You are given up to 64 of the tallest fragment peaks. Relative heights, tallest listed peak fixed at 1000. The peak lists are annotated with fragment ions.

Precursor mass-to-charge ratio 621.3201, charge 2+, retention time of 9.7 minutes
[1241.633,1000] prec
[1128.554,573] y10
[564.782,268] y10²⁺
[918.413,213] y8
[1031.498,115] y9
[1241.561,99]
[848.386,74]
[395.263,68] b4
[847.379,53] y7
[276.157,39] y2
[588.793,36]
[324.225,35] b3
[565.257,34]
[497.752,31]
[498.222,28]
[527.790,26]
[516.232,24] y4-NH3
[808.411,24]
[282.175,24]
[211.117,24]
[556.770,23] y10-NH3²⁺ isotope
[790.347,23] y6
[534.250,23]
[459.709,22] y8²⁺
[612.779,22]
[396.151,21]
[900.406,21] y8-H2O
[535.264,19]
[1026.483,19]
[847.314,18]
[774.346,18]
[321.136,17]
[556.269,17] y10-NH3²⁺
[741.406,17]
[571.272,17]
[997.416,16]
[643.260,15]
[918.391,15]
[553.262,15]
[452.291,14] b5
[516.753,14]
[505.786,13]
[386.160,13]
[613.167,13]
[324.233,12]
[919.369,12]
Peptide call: IPIAGQEQEEK
P(correct): 0.99
Precursor error: -3.4 ppm
Cleavages seen: 6 of 10
From protein: Nucleoporin NUP159 (NUP159, P40477)
Protein positions: 410-420
Species: Saccharomyces cerevisiae
Precursor neutral mass: 1240.626 Da

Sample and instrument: Organism of origin: Saccharomyces cerevisiae. Label-free proteomics of vacuoles isolated from wild-type and vps35Δ (retromer-deficient) Saccharomyces cerevisiae BY4741 cells harvested at stationary phase. The aim is to identify retromer cargoes that accumulate on vacuoles when retromer fails and that promote vacuolar membrane curvature linked to lipid droplet degradation. Sample conditions: strain: BY4741; material: isolated vacuoles; genotype: wild type; time: stationary phase. The proteins had been digested by trypsin.